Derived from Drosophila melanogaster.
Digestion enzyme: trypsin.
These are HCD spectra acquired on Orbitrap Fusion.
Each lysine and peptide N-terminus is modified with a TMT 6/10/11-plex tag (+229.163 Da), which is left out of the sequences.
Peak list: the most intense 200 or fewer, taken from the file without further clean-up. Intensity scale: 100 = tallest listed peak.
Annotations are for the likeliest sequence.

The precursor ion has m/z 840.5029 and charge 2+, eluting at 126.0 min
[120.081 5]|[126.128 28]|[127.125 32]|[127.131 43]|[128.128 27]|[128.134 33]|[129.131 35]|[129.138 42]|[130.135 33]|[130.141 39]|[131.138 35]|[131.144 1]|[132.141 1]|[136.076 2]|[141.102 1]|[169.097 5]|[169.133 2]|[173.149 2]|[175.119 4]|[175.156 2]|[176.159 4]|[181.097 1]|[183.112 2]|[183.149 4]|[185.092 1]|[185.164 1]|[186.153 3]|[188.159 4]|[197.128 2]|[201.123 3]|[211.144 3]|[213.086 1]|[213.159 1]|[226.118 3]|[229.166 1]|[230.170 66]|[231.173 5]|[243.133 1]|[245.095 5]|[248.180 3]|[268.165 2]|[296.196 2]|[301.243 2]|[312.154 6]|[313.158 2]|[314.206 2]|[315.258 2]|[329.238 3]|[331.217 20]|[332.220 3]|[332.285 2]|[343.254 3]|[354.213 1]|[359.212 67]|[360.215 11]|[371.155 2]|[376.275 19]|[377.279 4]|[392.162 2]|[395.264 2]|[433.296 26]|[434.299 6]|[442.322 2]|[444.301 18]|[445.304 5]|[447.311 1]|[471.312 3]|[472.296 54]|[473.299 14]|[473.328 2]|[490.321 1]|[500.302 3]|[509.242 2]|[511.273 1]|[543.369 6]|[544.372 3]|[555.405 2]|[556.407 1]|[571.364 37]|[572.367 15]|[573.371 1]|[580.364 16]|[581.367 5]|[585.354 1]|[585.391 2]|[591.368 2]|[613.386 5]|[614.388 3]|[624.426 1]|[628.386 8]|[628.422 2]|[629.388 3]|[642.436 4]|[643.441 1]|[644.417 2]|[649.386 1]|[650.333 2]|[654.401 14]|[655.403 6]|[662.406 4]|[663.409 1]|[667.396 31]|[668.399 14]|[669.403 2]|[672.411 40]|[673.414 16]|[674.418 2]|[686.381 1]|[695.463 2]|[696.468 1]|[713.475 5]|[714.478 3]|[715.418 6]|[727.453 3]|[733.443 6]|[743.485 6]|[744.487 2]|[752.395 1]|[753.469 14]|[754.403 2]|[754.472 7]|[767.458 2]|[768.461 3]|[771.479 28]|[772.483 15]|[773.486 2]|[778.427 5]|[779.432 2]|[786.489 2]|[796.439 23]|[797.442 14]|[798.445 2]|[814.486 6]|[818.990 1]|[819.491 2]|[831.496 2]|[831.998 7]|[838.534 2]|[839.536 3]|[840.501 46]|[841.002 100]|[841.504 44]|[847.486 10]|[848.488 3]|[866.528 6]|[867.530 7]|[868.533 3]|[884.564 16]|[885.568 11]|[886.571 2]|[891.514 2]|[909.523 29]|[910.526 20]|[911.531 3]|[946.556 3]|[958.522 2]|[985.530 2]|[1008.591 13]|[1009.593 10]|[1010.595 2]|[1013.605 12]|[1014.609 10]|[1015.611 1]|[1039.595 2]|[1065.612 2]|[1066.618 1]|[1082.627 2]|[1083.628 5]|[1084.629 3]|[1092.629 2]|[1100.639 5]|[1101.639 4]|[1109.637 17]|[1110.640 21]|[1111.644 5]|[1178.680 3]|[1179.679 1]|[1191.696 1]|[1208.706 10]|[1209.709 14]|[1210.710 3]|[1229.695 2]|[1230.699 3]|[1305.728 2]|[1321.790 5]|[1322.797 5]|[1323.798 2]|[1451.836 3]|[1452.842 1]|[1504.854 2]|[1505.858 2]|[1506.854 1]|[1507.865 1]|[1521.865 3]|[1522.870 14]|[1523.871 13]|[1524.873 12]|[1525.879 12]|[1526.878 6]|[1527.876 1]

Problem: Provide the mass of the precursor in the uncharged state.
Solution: Applying (m/z − 1.00728) × 2 yields 1678.991 Da.

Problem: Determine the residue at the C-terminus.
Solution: It is lysine (K).

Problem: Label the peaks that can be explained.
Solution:
376.275,y1+ +K
433.296,y2+ +G
580.364,y3+ +F
667.396,y4+ +S
796.439,y5+ +E
909.523,y6+ +I
1008.591,y7+ +V
1109.637,y8+ +T
1208.706,y9+ +V
1321.790,y10+ +I
359.212,b1+ +E
472.296,b2+ +I
571.364,b3+ +V
672.411,b4+ +T
771.479,b5+ +V
884.564,b6+ +I
1013.605,b7+ +E
1100.639,b8+ +S
649.386,y4-H2O+
778.427,y5-H2O+
891.514,y6-H2O+
654.401,b4-H2O+
753.469,b5-H2O+
1082.627,b8-H2O+
1229.695,b9-H2O+
331.217,a1+
444.301,a2+
543.369,a3+
644.417,a4+
743.485,a5+
831.496,precursor-H2O++
840.501,precursor++
183.112,int. VT-H2O
185.164,int. IV-CO
201.123,int. VT
213.159,int. IV
243.133,int. IE
296.196,int. IVT-H2O
314.206,int. IVT
120.081,immonium F
230.170,intact tag
126.128,reporter
127.125,reporter
127.131,reporter
128.128,reporter
128.134,reporter
129.131,reporter
129.138,reporter
130.135,reporter
130.141,reporter
131.138,reporter
131.144,reporter
132.141,reporter isotope
231.173,intact tag isotope
332.220,a1+ isotope
360.215,b1+ isotope
377.279,y1+ isotope
434.299,y2+ isotope
445.304,a2+ isotope
473.299,b2+ isotope
544.372,a3+ isotope
572.367,b3+ isotope
573.371,b3+ 2nd isotope
581.367,y3+ isotope
655.403,b4-H2O+ isotope
668.399,y4+ isotope
669.403,y4+ 2nd isotope
673.414,b4+ isotope
674.418,b4+ 2nd isotope
744.487,a5+ isotope
754.472,b5-H2O+ isotope
772.483,b5+ isotope
773.486,b5+ 2nd isotope
779.432,y5-H2O+ isotope
797.442,y5+ isotope
798.445,y5+ 2nd isotope
885.568,b6+ isotope
886.571,b6+ 2nd isotope
910.526,y6+ isotope
911.531,y6+ 2nd isotope
1009.593,y7+ isotope
1010.595,y7+ 2nd isotope
1014.609,b7+ isotope
1015.611,b7+ 2nd isotope
1101.639,b8+ isotope
1110.640,y8+ isotope
1111.644,y8+ 2nd isotope
1209.709,y9+ isotope
1210.710,y9+ 2nd isotope
1230.699,b9-H2O+ isotope
1322.797,y10+ isotope
1323.798,y10+ 2nd isotope

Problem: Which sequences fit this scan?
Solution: EIVTVIESFGK
P(correct): 99%

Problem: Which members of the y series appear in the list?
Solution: y1, y2, y3, y4, y5, y6, y7, y8, y9 and y10.

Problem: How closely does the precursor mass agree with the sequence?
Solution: The error is +0.1 ppm, given a calculated m/z of 840.5028.

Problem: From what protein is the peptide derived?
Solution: RH52220p (Dmel\CG6299, Q9VXV1), residues 40 to 50.

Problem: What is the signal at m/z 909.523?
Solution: For m/z 909.523, the assignment is y6+: the last 6 residues (IESFGK), charge 1+.